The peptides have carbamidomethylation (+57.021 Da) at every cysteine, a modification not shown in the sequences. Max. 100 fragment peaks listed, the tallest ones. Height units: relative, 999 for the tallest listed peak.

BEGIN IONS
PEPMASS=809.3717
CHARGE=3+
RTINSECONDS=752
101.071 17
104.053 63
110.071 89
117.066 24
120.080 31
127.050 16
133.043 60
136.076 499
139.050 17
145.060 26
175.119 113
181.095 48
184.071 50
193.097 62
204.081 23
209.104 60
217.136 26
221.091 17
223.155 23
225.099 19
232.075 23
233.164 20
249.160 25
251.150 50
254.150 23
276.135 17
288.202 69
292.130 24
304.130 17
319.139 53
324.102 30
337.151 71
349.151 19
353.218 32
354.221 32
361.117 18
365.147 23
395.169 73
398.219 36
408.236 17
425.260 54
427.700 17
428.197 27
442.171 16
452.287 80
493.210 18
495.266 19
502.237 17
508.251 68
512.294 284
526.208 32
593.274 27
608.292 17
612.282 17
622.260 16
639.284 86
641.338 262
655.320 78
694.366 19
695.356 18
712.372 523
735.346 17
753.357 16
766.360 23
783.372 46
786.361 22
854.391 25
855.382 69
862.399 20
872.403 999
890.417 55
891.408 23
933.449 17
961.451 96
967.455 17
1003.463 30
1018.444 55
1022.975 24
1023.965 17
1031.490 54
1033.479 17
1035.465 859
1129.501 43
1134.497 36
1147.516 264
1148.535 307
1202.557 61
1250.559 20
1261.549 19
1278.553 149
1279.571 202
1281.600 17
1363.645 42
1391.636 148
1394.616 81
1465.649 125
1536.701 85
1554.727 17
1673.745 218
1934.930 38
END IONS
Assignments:
175.119 y1 +R
288.202 y2 +I
425.260 y3 +H
512.294 y4 +S
641.338 y5 +E
712.372 y6 +A
872.403 y7 +C
1035.465 y8 +Y
1148.535 y9 +L
1279.571 y10 +M
1394.616 y11 +D
1465.649 y12 +A
1536.701 y13 +A
1673.745 y14 +H
967.455 y16^2 +FI
1031.490 y17^2 +Q
145.060 b2 +GS
365.147 b4 +GY
493.210 b5 +Q
753.357 b7 +FI
890.417 b8 +H
961.451 b9 +A
1147.516 b11 +AD
1278.553 b12 +M
1391.636 b13 +L
408.236 y3-NH3
495.266 y4-NH3
694.366 y6-H2O
695.356 y6-NH3
854.391 y7-H2O
855.382 y7-NH3
427.700 y7-H2O^2
428.197 y7-NH3^2
1018.444 y8-NH3
1022.975 y17-NH3^2
127.050 b2-H2O
184.071 b3-H2O
622.260 b6-H2O
735.346 b7-H2O
1129.501 b11-H2O
117.066 a2
337.151 a4
1250.559 a12
1363.645 a13
193.097 int. GY-CO
204.081 int. CA-CO
209.104 int. HA
221.091 int. GY
223.155 int. IH-CO
225.099 int. SH
232.075 int. CA
251.150 int. IH
276.135 int. QF
292.130 int. YQ
324.102 int. YC
349.151 int. GYQ
361.117 int. CAE
395.169 int. HAAD
398.219 int. FIH
101.071 Imm-Q
104.053 Imm-M
110.071 Imm-H
120.080 Imm-F
133.043 Imm-C(cam)
136.076 Imm-Y
Suggested sequence: GSGYQFIHAADMLYCAESHIR, very high, 99%
PTMs: only the fixed ones; Calculated mass: 2425.0943 Da; Precursor mass error: -0.4 ppm; Share of listed intensity explained: 86%; Backbone bonds with an ion: 17 of 20; Residues whose order the peaks leave open: G1-S2, G3-Y4, F6-I7

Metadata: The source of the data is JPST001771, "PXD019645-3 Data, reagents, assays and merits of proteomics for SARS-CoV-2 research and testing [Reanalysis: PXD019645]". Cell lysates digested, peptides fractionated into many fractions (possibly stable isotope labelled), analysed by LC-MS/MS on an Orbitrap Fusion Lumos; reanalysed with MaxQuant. Sample conditions: material: cells. Protein cleavage by trypsin. MS/MS acquired on Orbitrap Fusion Lumos.